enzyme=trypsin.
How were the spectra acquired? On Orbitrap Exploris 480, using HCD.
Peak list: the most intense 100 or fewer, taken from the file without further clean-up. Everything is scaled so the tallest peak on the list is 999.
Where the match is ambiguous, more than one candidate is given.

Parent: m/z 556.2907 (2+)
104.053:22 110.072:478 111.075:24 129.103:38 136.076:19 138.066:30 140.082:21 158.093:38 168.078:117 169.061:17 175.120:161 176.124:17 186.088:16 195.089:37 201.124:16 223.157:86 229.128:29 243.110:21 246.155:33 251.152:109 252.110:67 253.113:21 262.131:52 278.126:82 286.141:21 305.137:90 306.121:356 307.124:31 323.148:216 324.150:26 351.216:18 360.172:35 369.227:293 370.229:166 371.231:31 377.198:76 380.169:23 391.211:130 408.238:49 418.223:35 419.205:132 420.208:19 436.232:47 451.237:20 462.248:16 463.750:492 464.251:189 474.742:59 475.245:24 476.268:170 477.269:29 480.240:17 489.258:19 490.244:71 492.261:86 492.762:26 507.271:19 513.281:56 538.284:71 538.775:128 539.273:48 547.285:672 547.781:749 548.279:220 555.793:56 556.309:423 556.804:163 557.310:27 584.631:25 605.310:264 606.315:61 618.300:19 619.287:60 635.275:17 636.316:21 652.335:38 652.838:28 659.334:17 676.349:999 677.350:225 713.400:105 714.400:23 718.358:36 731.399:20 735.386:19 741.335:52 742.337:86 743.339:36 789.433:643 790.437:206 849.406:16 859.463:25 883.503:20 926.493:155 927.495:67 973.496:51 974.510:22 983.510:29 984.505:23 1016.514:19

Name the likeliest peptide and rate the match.
1) QGHLAEVMAR - very high

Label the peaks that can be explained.
m/z 104.053: imm(M)
m/z 110.072: imm(H)
m/z 111.075: imm(H) isotope
m/z 158.093: a2
m/z 168.078: b2-18
m/z 169.061: b2-17
m/z 175.120: y1
m/z 176.124: y1 isotope
m/z 186.088: b2
m/z 195.089: int GH
m/z 223.157: int HL-28
m/z 229.128: y2-17
m/z 246.155: y2
m/z 251.152: int HL
m/z 305.137: b3-18
m/z 306.121: b3-17
m/z 307.124: b3-17 isotope
m/z 323.148: b3
m/z 324.150: b3 isotope
m/z 360.172: y3-17
m/z 377.198: y3
m/z 408.238: a4
m/z 418.223: b4-18
m/z 419.205: b4-17
m/z 420.208: b4-17 isotope
m/z 436.232: b4
m/z 463.750: y8^2
m/z 464.251: y8^2 isotope
m/z 476.268: y4
m/z 477.269: y4 isotope
m/z 489.258: b5-18
m/z 490.244: b5-17
m/z 492.261: y9^2
m/z 492.762: y9^2 isotope
m/z 507.271: b5
m/z 547.285: parent-18^2
m/z 547.781: parent-17^2
m/z 548.279: parent-17^2 isotope
m/z 605.310: y5
m/z 606.315: y5 isotope
m/z 618.300: b6-18
m/z 619.287: b6-17
m/z 636.316: b6
m/z 676.349: y6
m/z 677.350: y6 isotope
m/z 718.358: b7-17
m/z 735.386: b7
m/z 789.433: y7
m/z 790.437: y7 isotope
m/z 926.493: y8
m/z 927.495: y8 isotope
m/z 983.510: y9

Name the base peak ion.
The ion at m/z 676.349 is y6, corresponding to the last 6 residues (AEVMAR), charge 1+.

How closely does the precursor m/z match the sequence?
The error is +5.8 ppm, given a calculated m/z of 556.2875.

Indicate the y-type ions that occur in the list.
y1, y2, y3, y4, y5, y6, y7, y8 and y9.

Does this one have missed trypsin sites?
No site was missed.